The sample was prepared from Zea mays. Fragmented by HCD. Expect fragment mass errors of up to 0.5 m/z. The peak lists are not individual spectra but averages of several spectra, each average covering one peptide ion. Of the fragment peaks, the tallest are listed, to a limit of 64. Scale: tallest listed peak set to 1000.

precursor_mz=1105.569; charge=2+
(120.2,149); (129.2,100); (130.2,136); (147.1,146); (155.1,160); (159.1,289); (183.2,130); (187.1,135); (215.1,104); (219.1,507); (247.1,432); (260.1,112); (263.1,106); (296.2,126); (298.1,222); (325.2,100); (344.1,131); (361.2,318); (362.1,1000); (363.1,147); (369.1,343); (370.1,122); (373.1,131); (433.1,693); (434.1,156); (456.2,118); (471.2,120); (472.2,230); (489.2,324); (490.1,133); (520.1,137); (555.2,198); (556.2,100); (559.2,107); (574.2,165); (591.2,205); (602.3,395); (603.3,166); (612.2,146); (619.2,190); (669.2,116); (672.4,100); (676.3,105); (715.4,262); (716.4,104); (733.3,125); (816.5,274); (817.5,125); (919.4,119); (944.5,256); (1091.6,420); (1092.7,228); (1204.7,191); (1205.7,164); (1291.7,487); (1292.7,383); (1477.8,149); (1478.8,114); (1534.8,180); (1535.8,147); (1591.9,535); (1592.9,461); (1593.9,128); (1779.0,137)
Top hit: M(+15.99)VDAWGGWSLFQTLLQTLK
Chance of being right: 0.99
Other candidates: none found
Elemental formula: C103H156N24O28S
Calculated monoisotopic mass: 2209.1242 Da
Matched intensity: 75%
Residues the ladder does not order: M1-V2
Fragment matches:
(120.2,149) [?]; (129.2,100) [?]; (130.2,136) [?]; (147.1,146) [y1]; (155.1,160) [?]; (159.1,289) [Imm-W]; (183.2,130) [?]; (187.1,135) [?]; (215.1,104) [?]; (219.1,507) [a2]; (247.1,432) [b2]; (260.1,112) [y2]; (263.1,106) [?]; (296.2,126) [?]; (298.1,222) [?]; (325.2,100) [?]; (344.1,131) [b3-H2O]; (361.2,318) [y3]; (362.1,1000) [b3]; (363.1,147) [b3+i]; (369.1,343) [?]; (370.1,122) [?]; (373.1,131) [?]; (433.1,693) [b4]; (434.1,156) [b4+i]; (456.2,118) [?]; (471.2,120) [y4-H2O]; (472.2,230) [y4-NH3]; (489.2,324) [y4]; (490.1,133) [y4+i]; (520.1,137) [?]; (555.2,198) [?]; (556.2,100) [?]; (559.2,107) [?]; (574.2,165) [?]; (591.2,205) [a5]; (602.3,395) [y5]; (603.3,166) [y5+i]; (612.2,146) [?]; (619.2,190) [b5]; (669.2,116) [?]; (672.4,100) [?]; (676.3,105) [b6]; (715.4,262) [y6]; (716.4,104) [y6+i]; (733.3,125) [b7]; (816.5,274) [y7]; (817.5,125) [y7+i]; (919.4,119) [b8]; (944.5,256) [y8]; (1091.6,420) [y9]; (1092.7,228) [y9+i]; (1204.7,191) [y10]; (1205.7,164) [y10+i]; (1291.7,487) [y11]; (1292.7,383) [y11+i]; (1477.8,149) [y12]; (1478.8,114) [y12+i]; (1534.8,180) [y13]; (1535.8,147) [y13+i]; (1591.9,535) [y14]; (1592.9,461) [y14+i]; (1593.9,128) [?]; (1779.0,137) [?]